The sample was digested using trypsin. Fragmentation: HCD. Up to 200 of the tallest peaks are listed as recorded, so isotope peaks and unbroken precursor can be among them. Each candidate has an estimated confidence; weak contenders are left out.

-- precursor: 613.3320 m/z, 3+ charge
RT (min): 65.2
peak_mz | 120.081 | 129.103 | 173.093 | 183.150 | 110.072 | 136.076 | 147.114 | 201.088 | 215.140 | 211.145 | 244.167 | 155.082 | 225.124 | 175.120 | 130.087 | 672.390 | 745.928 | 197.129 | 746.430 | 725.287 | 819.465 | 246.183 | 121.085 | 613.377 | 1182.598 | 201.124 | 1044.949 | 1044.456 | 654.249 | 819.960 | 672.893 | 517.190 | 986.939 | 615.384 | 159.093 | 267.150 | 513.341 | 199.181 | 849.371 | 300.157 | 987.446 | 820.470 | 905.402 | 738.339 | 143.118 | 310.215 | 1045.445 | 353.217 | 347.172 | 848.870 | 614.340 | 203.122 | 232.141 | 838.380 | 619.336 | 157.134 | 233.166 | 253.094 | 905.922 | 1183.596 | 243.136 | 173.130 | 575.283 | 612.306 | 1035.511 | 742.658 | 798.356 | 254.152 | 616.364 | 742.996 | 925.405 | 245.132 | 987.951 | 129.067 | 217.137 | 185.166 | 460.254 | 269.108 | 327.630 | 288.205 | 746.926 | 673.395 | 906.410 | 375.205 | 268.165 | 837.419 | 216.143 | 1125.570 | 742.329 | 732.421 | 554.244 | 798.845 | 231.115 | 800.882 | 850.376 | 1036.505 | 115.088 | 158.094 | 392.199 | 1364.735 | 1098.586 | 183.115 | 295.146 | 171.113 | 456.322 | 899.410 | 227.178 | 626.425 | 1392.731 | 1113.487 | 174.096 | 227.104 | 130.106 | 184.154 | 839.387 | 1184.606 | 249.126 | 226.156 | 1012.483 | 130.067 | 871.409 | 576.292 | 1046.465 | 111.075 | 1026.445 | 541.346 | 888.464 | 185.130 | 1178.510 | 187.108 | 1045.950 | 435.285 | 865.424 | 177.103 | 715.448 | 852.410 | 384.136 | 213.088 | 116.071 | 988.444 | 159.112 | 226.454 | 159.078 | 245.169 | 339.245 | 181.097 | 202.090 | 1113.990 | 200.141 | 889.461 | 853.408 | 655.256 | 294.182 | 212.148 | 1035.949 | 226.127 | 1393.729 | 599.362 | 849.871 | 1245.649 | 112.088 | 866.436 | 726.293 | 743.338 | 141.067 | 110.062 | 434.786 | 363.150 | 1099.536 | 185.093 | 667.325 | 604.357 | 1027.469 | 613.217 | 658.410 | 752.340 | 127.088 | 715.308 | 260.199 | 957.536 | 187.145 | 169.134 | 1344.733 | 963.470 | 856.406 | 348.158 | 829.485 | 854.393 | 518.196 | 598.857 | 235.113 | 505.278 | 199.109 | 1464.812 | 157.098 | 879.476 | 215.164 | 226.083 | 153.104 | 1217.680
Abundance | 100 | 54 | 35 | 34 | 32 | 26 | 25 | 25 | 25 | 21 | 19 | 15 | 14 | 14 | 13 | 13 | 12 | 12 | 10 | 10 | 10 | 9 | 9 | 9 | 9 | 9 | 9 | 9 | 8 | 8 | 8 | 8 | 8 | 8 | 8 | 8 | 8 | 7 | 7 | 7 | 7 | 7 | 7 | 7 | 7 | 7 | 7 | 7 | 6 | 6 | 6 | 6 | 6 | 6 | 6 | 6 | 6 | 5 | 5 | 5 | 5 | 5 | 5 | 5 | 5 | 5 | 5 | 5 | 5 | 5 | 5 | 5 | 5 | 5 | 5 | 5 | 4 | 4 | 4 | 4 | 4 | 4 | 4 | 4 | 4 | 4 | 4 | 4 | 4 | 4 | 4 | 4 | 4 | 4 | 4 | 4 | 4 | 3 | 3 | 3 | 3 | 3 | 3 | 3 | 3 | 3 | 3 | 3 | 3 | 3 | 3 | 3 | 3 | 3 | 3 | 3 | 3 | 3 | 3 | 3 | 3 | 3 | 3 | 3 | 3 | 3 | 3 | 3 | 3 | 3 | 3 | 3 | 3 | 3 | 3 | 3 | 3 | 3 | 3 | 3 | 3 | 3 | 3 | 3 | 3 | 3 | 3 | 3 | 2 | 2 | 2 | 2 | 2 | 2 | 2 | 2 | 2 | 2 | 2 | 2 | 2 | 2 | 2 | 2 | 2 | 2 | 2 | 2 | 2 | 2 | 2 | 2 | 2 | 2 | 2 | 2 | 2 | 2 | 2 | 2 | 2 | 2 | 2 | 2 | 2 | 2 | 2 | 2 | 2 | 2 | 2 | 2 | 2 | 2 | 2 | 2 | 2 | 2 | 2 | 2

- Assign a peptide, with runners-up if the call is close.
  - AEFFFDRGELLGPLVK, 99%

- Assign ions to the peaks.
  imm F 120.08, y1-H2O 129.10, a2 173.09, y1 147.11, b2 201.09, y1-NH3 130.09, y12^2 672.39, y13^2 745.93, y13^2+i 746.43, y14^2 819.47, y2 246.18, imm F+i 121.09, y14^2+i 819.96, y12^2+i 672.89, y5 513.34, internal GEL 300.16, internal PLV 310.22, y13^2+2i 746.93, y12^2+2i 673.40, internal LGP 268.17, y4 456.32, y6 626.43, a2+i 174.10, y1-H2O+i 130.11, y10^2 541.35, b2+i 202.09, y11^2+i 599.36, imm R-NH3 112.09, y8^2 434.79, b3 348.16, y11^2 598.86
Another precursor seems to contribute: KLSLSSVNQFIMLMPK [z=3] - y2 244.17, y5 619.34, y6 732.42, b8 829.49, b9 957.54